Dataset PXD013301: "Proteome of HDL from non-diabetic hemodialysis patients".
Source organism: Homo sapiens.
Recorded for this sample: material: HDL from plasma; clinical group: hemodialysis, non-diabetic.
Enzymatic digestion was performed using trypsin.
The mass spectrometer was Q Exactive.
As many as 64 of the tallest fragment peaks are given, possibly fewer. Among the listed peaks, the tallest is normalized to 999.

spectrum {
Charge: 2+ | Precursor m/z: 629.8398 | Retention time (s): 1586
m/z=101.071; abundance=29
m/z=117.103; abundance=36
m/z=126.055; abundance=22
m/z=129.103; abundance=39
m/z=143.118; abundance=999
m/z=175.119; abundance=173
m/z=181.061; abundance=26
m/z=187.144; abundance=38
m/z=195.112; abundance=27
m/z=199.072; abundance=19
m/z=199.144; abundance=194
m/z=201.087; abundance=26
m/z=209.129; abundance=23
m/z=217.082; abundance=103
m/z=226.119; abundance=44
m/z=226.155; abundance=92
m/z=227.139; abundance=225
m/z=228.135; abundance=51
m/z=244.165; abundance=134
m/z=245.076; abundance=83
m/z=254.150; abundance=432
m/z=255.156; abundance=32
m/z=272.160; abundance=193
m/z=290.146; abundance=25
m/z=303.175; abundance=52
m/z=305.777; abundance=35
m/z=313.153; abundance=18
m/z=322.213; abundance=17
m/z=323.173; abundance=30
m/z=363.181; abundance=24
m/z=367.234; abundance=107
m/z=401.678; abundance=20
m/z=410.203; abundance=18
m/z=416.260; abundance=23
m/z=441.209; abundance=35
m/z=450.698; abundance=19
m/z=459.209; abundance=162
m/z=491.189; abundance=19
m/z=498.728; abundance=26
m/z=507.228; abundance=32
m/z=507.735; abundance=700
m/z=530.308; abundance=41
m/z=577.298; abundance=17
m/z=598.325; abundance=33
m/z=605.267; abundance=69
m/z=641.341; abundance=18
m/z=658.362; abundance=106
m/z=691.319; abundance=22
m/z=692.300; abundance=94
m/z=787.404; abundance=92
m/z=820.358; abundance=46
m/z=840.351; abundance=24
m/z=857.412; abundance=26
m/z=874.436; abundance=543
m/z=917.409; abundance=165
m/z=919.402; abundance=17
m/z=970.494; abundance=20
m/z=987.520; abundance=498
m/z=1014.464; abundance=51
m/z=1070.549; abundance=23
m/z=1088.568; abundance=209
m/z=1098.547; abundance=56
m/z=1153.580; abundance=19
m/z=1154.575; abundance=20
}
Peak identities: {"y1": 175.119, "y2": 303.175, "y3": 416.260, "y4": 530.308, "y5": 658.362, "y6": 787.404, "y7": 874.436, "y8": 987.520, "y9": 1088.568, "b2": 272.160, "y5-NH3": 641.341, "y7-NH3": 857.412, "y8-NH3": 970.494, "y9-H2O": 1070.549, "b2-H2O": 254.150, "b3-H2O": 367.234, "a1": 143.118, "a2": 244.165, "internal SE-H2O": 199.072, "internal SE": 217.082, "internal NI": 228.135, "imm. Q": 101.071}
Peptide candidates:
1. (+57.02)-LTISEQNIQR, highly likely
Modifications: carbamidomethylation on the N-terminus | Formula: C52H91N17O19 | Calculated mass: 1257.6677 Da | Share of listed intensity explained: 59% | Bond coverage: 9 of 9 | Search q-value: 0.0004 | Source protein: Apolipoprotein B-100 (APOB, P04114) | Protein positions: 335-344 | Taxon: Homo sapiens | Precursor neutral mass: 1257.665 Da | Residues the ladder does not order: none